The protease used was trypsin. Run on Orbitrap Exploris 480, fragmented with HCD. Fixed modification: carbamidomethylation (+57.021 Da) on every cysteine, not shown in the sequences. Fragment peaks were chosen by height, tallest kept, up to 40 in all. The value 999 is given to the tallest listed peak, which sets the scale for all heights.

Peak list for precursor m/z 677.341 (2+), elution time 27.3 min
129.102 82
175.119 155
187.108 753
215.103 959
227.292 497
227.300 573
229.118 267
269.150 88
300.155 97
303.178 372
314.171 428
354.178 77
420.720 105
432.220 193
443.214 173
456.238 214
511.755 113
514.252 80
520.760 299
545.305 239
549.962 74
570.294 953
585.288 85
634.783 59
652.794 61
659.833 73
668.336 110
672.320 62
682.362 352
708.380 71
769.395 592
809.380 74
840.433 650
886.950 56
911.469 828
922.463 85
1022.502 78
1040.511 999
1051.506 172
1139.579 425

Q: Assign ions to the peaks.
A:
ion	m/z
y1 +R	175.119
y2 +Q	303.178
y3 +E	432.220
y4 +I	545.305
y5 +H	682.362
y6 +S	769.395
y7 +A	840.433
y7²⁺	420.720
y8 +A	911.469
y8²⁺	456.238
y9 +E	1040.511
y9²⁺	520.760
y10 +V	1139.579
y10²⁺	570.294
b2 +DV	215.103
b3 +V	314.171
b4 +E	443.214
b5 +A	514.252
b6 +A	585.288
b7 +S	672.320
b8 +H	809.380
b9 +I	922.463
b10 +E	1051.506
y9-H2O	1022.502
y9-H2O²⁺	511.755
a2	187.108
precursor-H2O²⁺	668.336
int VE	229.118
int VEA	300.155

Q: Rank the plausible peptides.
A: DVVEAASHIEQR
Estimated confidence: very strong